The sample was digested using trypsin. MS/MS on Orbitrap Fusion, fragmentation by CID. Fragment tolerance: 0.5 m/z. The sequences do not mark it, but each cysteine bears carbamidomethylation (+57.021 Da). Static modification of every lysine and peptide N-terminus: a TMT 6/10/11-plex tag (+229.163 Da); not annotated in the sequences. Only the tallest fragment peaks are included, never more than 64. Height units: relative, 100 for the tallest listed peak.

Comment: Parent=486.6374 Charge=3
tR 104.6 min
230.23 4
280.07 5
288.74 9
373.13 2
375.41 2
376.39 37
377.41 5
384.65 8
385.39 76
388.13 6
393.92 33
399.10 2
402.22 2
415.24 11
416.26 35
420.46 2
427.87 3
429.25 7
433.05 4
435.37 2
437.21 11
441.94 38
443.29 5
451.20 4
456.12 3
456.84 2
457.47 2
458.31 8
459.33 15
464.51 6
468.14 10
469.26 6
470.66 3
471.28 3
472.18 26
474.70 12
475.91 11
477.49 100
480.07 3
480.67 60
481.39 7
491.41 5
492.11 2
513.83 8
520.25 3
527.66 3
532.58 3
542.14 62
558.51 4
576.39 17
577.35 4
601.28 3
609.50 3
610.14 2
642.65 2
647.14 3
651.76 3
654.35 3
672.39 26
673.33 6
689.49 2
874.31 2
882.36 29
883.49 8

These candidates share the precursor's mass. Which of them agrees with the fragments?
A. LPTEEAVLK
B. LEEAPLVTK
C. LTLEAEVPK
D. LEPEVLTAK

It's B: LEEAPLVTK. Counting the matched b and y ions gives 3 for A, 12 for B, 3 for C and 3 for D.

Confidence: 0.99
Ion assignments: y(2)+ 477.49, b(5)++ 385.39, b(8)++ 542.14, precursor-H2O+++ 480.67, b(6)++ 441.94, y(1)+ 376.39, y(5)++ 393.92, b(6)+ 882.36, b(4)+ 672.39, b(2)+ 472.18, y(3)+ 576.39, y(2)-H2O+ 459.33, y(3)++ 288.74, b(6)+ 13C 883.49, y(6)++ 429.25, b(4)+ 13C 673.33, y(1)+ 13C 377.41, y(3)+ 13C 577.35, b(3)+ 601.28, y(4)+ 689.49